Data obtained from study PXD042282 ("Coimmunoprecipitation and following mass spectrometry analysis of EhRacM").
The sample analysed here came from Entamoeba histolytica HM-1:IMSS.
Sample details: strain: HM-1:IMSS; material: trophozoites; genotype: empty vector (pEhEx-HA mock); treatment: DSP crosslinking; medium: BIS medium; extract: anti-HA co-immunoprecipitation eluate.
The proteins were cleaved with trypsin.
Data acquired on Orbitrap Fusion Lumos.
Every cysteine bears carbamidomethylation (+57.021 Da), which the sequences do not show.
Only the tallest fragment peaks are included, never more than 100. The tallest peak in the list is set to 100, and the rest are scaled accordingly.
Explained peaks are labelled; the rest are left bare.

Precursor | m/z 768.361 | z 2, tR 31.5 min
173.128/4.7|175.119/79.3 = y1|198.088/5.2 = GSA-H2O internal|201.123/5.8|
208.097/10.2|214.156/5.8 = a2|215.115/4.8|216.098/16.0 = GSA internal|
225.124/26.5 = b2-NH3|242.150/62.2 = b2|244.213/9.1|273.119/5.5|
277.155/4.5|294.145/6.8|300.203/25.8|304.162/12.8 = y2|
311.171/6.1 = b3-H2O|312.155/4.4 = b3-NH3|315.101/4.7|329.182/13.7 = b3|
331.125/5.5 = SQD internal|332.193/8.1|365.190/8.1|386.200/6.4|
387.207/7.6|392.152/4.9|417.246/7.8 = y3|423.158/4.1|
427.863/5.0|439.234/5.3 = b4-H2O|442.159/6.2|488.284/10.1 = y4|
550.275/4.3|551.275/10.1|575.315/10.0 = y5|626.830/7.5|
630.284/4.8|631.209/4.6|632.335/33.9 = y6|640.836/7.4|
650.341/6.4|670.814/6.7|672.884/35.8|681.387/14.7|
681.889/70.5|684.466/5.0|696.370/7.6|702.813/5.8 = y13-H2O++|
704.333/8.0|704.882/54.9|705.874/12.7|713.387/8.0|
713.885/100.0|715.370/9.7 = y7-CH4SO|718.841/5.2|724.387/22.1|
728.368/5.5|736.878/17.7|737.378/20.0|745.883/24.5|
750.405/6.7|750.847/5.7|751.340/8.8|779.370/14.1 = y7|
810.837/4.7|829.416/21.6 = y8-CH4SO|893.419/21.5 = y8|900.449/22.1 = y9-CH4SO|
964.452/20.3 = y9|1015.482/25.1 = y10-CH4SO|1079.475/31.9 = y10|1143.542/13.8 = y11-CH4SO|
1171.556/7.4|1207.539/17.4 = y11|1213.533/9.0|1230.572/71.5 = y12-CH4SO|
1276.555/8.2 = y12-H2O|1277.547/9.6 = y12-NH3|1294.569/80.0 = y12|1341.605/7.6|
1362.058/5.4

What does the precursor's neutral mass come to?
1534.707 Da, where the mass equals 2 times (m/z − 1.00728).

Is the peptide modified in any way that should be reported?
Yes, the peptide is modified: oxidation on M8.

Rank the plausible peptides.
1. LQSQDANM[+15.9949]GSALER: 0.99